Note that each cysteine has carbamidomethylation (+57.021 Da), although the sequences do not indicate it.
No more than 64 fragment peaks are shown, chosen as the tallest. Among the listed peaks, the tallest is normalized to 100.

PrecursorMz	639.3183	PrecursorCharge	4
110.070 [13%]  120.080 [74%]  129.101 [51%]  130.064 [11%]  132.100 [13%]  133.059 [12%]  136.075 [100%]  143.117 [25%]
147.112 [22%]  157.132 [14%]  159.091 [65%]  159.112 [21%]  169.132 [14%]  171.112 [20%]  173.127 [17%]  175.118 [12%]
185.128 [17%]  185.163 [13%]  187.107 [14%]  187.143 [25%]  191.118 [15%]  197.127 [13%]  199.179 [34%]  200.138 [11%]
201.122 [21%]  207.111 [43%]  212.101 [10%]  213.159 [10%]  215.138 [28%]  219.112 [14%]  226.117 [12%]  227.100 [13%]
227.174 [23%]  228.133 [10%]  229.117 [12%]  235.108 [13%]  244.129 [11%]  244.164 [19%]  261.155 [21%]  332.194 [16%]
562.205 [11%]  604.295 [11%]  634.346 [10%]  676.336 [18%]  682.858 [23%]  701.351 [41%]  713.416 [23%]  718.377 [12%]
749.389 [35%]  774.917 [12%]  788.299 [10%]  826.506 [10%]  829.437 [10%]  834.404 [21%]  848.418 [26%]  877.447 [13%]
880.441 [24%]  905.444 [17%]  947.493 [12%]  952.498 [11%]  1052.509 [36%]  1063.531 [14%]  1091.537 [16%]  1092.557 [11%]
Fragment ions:
- 147.112: y1
- 261.155: y2
- 604.295: y5
- 634.346: y11++
- 682.858: y12++
- 718.377: y13++
- 774.917: y14++
- 952.498: y18++
- 235.108: b2
- 834.404: b15++
- 129.101: y1-H2O
- 244.129: y2-NH3
- 207.111: a2
- 110.070: immonium H
- 136.075: immonium Y
- 159.091: immonium W
Candidate sequences:
  AYWDDGAQVLAPHDKGIIDEVNK: high, 90%
Modified residues: none
Molecular formula: C114H172N30O37
Theoretical neutral mass: 2553.2500 Da
Intensity explained: 33%
Cleavages seen: 10 of 22
Precursor neutral mass: 2553.244 Da
Residues the ladder does not order: A1-Y2, W3-D5, G6-V9, H13-K15, G16-I18, D19-V21

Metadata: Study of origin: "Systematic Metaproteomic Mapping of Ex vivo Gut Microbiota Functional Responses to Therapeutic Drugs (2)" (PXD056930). Protease used: trypsin. Instrument used: Orbitrap Exploris 480. Fragmentation used: HCD.